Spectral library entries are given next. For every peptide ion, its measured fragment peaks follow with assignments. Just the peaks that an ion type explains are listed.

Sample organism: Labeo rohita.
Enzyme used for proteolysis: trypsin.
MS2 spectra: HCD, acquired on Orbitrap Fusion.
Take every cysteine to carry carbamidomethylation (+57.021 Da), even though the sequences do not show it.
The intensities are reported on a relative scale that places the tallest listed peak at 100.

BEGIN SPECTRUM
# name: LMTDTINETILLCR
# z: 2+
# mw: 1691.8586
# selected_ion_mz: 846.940
   Ion m/z  Abund [%]      label
================================
   104.052          9 M immonium
   175.117         15         y1
   217.135         53         a2
   245.130         30         b2
   318.126         26     y2-NH3
   335.146         20         y2
   448.228         20         y3
   561.314         38         y4
   674.399         14         y5
   775.444         37         y6
   904.479         32         y7
   918.420         10         b8
  1018.525        100         y8
  1131.605         36         y9
  1232.648         22        y10
  1347.676         30        y11
  1448.727         35        y12
END SPECTRUM
Match probability: 99%